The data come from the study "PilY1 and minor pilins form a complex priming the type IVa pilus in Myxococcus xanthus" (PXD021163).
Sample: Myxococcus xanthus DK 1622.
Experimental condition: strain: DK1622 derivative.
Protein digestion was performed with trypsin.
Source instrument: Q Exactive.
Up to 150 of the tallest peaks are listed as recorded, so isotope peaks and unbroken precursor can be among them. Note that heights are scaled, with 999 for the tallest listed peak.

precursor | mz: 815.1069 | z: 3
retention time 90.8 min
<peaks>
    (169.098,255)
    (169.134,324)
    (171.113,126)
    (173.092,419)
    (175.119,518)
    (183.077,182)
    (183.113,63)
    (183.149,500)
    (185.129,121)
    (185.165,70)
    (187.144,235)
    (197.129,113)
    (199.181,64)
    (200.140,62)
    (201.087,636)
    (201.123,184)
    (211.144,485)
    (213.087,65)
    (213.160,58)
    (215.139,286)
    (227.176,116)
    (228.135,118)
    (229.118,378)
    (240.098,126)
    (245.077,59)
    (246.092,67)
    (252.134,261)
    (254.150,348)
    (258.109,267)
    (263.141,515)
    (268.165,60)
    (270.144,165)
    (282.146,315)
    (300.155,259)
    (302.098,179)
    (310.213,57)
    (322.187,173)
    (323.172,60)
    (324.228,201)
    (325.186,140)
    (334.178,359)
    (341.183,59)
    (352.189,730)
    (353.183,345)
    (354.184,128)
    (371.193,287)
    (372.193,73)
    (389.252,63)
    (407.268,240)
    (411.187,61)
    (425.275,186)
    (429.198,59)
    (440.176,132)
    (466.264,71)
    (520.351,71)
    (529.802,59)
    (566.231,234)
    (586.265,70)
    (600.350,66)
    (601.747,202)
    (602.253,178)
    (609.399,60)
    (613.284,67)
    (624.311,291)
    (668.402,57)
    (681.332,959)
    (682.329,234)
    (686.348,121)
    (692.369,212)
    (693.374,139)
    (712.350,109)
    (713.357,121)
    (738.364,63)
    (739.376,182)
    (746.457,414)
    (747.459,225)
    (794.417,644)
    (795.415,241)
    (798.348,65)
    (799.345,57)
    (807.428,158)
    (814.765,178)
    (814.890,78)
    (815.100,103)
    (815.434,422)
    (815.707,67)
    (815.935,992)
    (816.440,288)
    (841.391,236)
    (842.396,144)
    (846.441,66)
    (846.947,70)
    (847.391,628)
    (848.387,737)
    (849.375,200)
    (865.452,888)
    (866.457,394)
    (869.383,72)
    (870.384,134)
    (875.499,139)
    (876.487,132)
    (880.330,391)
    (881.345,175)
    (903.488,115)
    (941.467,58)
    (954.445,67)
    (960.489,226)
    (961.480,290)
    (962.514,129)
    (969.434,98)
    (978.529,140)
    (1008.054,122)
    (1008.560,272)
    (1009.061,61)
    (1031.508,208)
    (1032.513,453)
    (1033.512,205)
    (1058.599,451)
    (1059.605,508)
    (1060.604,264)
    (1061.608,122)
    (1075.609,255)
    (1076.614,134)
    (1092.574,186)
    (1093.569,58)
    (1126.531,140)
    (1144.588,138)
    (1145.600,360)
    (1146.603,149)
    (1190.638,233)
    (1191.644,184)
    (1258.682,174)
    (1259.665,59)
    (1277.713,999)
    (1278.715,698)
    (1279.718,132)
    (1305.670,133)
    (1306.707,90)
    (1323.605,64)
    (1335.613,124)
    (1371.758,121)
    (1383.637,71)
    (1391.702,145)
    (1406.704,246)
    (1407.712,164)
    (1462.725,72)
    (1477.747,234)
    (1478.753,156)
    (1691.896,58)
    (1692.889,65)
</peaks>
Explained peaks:
* 389.252 = y(3) +NKK
* 746.457 = y(6) +PFL
* 875.499 = y(7) +E
* 1075.609 = y(9) +TV
* 1190.638 = y(10) +D
* 1305.670 = y(11) +D
* 1406.704 = y(12) +T
* 1477.747 = y(13) +A
* 739.376 = y(13)²⁺
* 1691.896 = y(15) +TL
* 846.441 = y(15)²⁺
* 1008.054 = y(18)²⁺ +PLI
* 201.087 = b(2) +EA
* 300.155 = b(3) +V
* 429.198 = b(4) +E
* 1058.599 = y(9)-NH3
* 529.802 = y(9)-NH3²⁺
* 183.077 = b(2)-H2O
* 282.146 = b(3)-H2O
* 411.187 = b(4)-H2O
* 173.092 = a(2)
* 815.100 = precursor³⁺
* 747.459 = y(6) 13C
* 846.947 = y(15)²⁺ 13C
* 1008.560 = y(18)²⁺ 13C
* 1009.061 = y(18)²⁺ 13C2
* 1059.605 = y(9)-NH3 13C
* 1060.604 = y(9)-NH3 13C2
* 1061.608 = y(9)-NH3 13C3
* 1076.614 = y(9) 13C
* 1191.644 = y(10) 13C
* 1407.712 = y(12) 13C
* 1478.753 = y(13) 13C
* 1692.889 = y(15) 13C
Interpretation: EAVEPLITLATDDTVEPFLNKK [0.99]
Formula: C110H179N25O37; Mass error: +3.9 ppm; Bond coverage: 12 of 21; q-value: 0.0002; Protein: PBS lyase HEAT-like repeat protein (MXAN_1397, Q1DCG9); Precursor neutral mass: 2442.299 Da; Order not fixed by the main ion series: E1-A2, P5-I7, T8-L9, T14-V15, P17-L19, N20-K22
Likely co-fragmented peptide: MGHEDYFPATAMNIALGGGFTSR, charge 3, m/z 815.04; its peaks: y(1) 175.119, y(6) 624.311, y(7) 681.332, y(8) 794.417, y(9) 865.452, b(7) 880.330, y(10) 978.529, y(11) 1092.574